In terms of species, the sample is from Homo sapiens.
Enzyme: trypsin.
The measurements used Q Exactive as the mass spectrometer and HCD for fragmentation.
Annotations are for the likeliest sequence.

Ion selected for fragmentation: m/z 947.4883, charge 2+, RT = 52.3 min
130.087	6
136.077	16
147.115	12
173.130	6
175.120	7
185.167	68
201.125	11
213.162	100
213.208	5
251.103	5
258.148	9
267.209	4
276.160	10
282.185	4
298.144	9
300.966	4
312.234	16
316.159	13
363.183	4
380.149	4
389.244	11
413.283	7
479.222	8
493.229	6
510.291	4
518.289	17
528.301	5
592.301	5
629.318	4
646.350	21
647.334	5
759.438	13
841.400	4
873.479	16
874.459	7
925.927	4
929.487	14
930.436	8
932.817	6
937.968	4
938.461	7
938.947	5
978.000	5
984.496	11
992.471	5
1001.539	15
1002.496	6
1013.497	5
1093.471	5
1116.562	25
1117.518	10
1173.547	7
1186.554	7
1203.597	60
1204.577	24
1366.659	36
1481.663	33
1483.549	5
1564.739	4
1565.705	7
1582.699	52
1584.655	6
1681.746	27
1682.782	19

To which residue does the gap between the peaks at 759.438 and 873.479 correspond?
The gap is 114.041, which matches asparagine (N), residue mass 114.043.

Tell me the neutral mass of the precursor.
Neutral mass = 2 × (m/z − 1.00728) = 1892.962 Da.

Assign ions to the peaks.
- y1 +K, 147.115
- y2 +E, 276.160
- y3 +L, 389.244
- y4 +E, 518.289
- y5 +Q, 646.350
- y6 +L, 759.438
- y7 +N, 873.479
- y8 +Q, 1001.539
- y9 +D, 1116.562
- y10 +S, 1203.597
- y11 +Y, 1366.659
- y12 +D, 1481.663
- y14++ +VT, 841.400
- b2 +IV, 213.162
- b3 +V, 312.234
- b4 +T, 413.283
- b5 +D, 528.301
- y1-NH3, 130.087
- y2-H2O, 258.148
- y5-NH3, 629.318
- y8-NH3, 984.496
- y10-NH3, 1186.554
- y13-H2O, 1564.739
- y13-NH3, 1565.705
- b5-H2O, 510.291
- b10-H2O, 1117.518
- a2, 185.167
- precursor-H2O++, 938.461
- internal-VT-CO, 173.130
- internal-VT, 201.125
- internal-TDY, 380.149
- internal-VTDY, 479.222
- immonium Y, 136.077

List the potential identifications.
IVVTDYSDQNLQELEK
How sure: firm, 99%

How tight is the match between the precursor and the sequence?
Theoretical m/z = 947.4756, thus error = +13.4 ppm.

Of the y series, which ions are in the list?
y1, y2, y3, y4, y5, y6, y7, y8, y9, y10, y11, y12 and y14.

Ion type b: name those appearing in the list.
b2, b3, b4 and b5.